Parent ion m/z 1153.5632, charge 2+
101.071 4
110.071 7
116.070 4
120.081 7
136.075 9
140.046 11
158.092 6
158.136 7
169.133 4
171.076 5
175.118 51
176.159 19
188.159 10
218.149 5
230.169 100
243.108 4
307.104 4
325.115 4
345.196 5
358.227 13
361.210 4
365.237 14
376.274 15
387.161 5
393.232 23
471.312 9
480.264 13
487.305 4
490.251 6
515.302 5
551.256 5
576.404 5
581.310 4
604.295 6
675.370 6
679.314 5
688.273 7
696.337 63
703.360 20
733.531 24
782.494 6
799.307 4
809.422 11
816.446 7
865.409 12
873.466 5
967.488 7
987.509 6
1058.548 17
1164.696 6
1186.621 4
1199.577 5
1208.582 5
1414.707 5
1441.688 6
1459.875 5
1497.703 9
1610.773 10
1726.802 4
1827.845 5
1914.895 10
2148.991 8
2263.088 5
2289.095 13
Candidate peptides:
- (+229.16)-YSTDIGTMTLESVQFNDR - 0.99
Formula: C96[13C]4H157N24[15N]O35S | Calculated monoisotopic mass: 2305.1099 Da | Residues the ladder does not order: G6-T7, L10-E11, S12-V13, F15-D17
Peak annotations:
101.071 4 imm. Q
110.071 7 none
116.070 4 none
120.081 7 imm. F
136.075 9 imm. Y
140.046 11 none
158.092 6 y1-NH3
158.136 7 none
169.133 4 none
171.076 5 none
175.118 51 y1
176.159 19 none
188.159 10 none
218.149 5 none
230.169 100 tag ion
243.108 4 none
307.104 4 none
325.115 4 none
345.196 5 none
358.227 13 none
361.210 4 none
365.237 14 a1
376.274 15 none
387.161 5 y3-NH3
393.232 23 b1
471.312 9 none
480.264 13 b2
487.305 4 none
490.251 6 none
515.302 5 none
551.256 5 y4
576.404 5 none
581.310 4 b3
604.295 6 none
675.370 6 none
679.314 5 y5
688.273 7 none
696.337 63 b4
703.360 20 none
733.531 24 none
782.494 6 none
799.307 4 none
809.422 11 b5
816.446 7 none
865.409 12 y7
873.466 5 none
967.488 7 b7
987.509 6 none
1058.548 17 none
1164.696 6 none
1186.621 4 none
1199.577 5 b9
1208.582 5 y10
1414.707 5 none
1441.688 6 b11
1459.875 5 none
1497.703 9 y13
1610.773 10 y14
1726.802 4 none
1827.845 5 none
1914.895 10 none
2148.991 8 none
2263.088 5 none
2289.095 13 none

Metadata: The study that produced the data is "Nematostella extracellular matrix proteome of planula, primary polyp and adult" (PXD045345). Material from Nematostella vectensis was analysed. The sample: material: decellularized mesoglea (extracellular matrix). Protease: trypsin. Note that the instrument was Q Exactive.